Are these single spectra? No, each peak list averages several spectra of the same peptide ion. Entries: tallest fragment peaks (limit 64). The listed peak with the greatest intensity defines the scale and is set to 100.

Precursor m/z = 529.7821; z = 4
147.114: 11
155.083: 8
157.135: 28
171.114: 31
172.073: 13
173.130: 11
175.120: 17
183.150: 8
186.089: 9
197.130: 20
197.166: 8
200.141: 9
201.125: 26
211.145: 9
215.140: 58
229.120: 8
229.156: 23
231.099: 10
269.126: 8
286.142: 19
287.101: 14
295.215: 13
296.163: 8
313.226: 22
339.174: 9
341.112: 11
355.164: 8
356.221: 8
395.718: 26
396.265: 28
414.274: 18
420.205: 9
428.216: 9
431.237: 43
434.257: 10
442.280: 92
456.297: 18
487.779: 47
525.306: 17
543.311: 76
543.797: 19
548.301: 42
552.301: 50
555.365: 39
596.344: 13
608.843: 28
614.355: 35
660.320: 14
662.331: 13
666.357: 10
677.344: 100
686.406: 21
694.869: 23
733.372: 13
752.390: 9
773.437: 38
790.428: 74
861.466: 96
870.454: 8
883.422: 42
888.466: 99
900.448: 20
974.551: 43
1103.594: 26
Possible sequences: {"KALTEANGDIELAIENMRK": "firm, 99%"}
Monoisotopic mass: 2115.0994 Da
Intensity explained: 63%
Backbone bonds with an ion: 15 of 18
Protein: Elongation factor Ts (tsf, P0A6P1)
Protein positions: 25-43
Stretches of unproven order: K1-A2, E5-A6, M17-R18
Peak labels: 677.344 y5 | 861.466 y7 | 790.428 y6 | 215.140 int. LT | 552.301 y9²⁺ | 487.779 y8²⁺ | 431.237 y7²⁺ | 974.551 y8 | 548.301 y4 | 883.422 b9-NH3 | 614.355 b6 | 608.843 y10²⁺ | 396.265 b4-H2O | 1103.594 y9 | 395.718 y6²⁺ | 201.125 int. DI-CO | 694.869 y12²⁺ | 313.226 b3 | 900.448 b9 | 197.130 int. LT-H2O | 286.142 int. GDI | 414.274 b4 | 525.306 b5-H2O | 287.101 int. NGD | 660.320 y5-NH3 | 596.344 b6-H2O | 295.215 b3-H2O | 172.073 int. NG | 147.114 y1 | 434.257 y3 | 666.357 y11²⁺ | 231.099 int. TE | 186.089 int. AN | 428.216 int. AIEN | 200.141 b2 | 339.174 y5²⁺ | 356.221 int. IEL | 229.120 int. DI

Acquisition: Biological source: Escherichia coli. Fragmentation: HCD.